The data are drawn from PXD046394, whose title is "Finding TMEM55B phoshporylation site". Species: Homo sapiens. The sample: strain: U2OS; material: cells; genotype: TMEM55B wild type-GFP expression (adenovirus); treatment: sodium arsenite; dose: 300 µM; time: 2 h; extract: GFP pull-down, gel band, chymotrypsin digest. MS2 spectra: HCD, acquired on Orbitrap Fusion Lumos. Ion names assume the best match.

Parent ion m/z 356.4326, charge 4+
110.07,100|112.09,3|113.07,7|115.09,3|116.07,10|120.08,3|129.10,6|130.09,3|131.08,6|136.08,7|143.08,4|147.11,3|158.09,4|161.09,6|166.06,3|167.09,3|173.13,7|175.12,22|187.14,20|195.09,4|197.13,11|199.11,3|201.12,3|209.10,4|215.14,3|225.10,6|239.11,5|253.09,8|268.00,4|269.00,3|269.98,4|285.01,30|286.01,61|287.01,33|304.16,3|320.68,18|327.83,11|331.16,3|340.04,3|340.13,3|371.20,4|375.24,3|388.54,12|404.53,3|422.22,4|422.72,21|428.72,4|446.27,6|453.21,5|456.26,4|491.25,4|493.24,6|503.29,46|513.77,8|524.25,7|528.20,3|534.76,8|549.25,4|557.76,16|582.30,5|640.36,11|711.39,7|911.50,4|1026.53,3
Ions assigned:
- 175.12: y1 +R
- 375.24: y3 +SL
- 446.27: y4 +A
- 503.29: y5 +G
- 640.36: y6 +H
- 320.68: y6++
- 711.39: y7 +A
- 911.50: y9 +SL
- 456.26: y9++
- 1026.53: y10 +D
- 513.77: y10++
- 582.30: y11++ +H
- 388.54: y11+++
- 422.22: y12+++ +T
- 158.09: y1-NH3
- 131.08: a2
- 167.09: internal-HG-CO
- 173.13: internal-SL-CO
- 195.09: internal-HG
- 201.12: internal-SL
- 209.10: internal-AH
- 225.10: internal-HD-CO
- 239.11: internal-TH
- 253.09: internal-HD
- 340.13: internal-HDS
- 453.21: internal-HDSL
- 110.07: Imm-H
- 112.09: Imm-R-NH3
Best candidate: ASTHDSLAHGASLR
P(correct): 99%
Mods: none
Chemical formula: C58H95N21O21
Precursor error: +0.1 ppm
Matched intensity: 49%
Bonds covered: 10 of 13
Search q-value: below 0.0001
Neutral mass: 1421.701 Da